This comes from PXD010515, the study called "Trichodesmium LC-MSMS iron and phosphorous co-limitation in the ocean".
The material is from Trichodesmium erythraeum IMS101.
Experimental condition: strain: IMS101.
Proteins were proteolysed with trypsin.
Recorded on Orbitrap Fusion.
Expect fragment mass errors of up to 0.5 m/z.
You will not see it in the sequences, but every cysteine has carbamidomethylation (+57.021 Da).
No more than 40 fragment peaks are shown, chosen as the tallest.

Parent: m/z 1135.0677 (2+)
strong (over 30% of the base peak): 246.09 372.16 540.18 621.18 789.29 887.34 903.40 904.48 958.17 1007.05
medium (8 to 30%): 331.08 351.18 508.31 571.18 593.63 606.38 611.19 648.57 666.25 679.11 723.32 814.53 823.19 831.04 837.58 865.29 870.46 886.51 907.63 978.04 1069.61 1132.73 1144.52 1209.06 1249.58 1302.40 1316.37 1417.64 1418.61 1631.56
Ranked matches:
#1 (pyro)-QLM(ox)PAVTIGNTQIPANPYDAR | 0.90
Mods: cyclisation to pyroglutamate on the N-terminus and oxidation on M3
Formula: C99H157N27O32S
Calculated monoisotopic mass: 2268.1209 Da
Precursor error: -0.0 ppm
Explained intensity: 38%
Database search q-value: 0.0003
From protein: Peptidase S8 and S53, subtilisin, kexin, sedolisin (Tery_2362, Q112J2)
Residues: 412-432
Taxon: Trichodesmium erythraeum
Annotation:
| m/z | ion |
|---|---|
| 903.40 | y8 |
| 540.18 | b5 |
| 621.18 | y5 |
| 246.09 | y2 |
| 372.16 | b3 |
| 789.29 | y7-NH3 |
| 904.48 | y8 isotope |
| 1144.52 | y10 |
| 611.19 | a6 |
| 865.29 | y16 2+ |
| 723.32 | b7-NH3 |